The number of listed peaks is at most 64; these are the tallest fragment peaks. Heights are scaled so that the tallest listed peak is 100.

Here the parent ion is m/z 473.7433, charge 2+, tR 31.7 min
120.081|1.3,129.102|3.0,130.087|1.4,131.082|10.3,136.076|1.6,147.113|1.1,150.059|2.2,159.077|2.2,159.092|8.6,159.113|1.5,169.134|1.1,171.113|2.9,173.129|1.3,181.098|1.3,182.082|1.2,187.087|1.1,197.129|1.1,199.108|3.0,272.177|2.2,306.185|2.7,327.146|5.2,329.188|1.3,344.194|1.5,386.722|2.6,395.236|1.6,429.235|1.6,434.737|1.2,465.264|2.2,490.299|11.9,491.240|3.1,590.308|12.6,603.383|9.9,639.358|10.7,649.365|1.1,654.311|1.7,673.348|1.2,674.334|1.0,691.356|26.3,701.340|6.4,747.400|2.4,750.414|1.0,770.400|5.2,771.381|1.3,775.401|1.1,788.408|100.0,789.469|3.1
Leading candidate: SAPTVRNAM
Match confidence: secure
Mods: none; Matched intensity: 68%; Source protein: Protein strawberry notch homolog 1 (SBNO1, A3KN83); Position in protein: 135-143; Neutral mass: 945.472 Da
Peak assignments:
131.082 a2
150.059 y1
159.077 b2
171.113 internal PT-CO
181.098 internal PT-H2O
199.108 internal PT
491.240 y4
590.308 y5
639.358 internal PTVRNA
673.348 y6-H2O
674.334 y6-NH3
691.356 y6
770.400 y7-H2O
771.381 y7-NH3
788.408 y7

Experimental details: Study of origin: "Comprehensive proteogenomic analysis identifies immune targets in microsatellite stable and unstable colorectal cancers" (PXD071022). The specimen is from Homo sapiens. The sample: material: primary tumor tissue (colon); clinical group: colorectal adenocarcinoma; extract: HLA class I peptides (W6/32 immunoprecipitation). A protease was not used on the sample before the peptides were measured. MS/MS acquired on Orbitrap Ascend.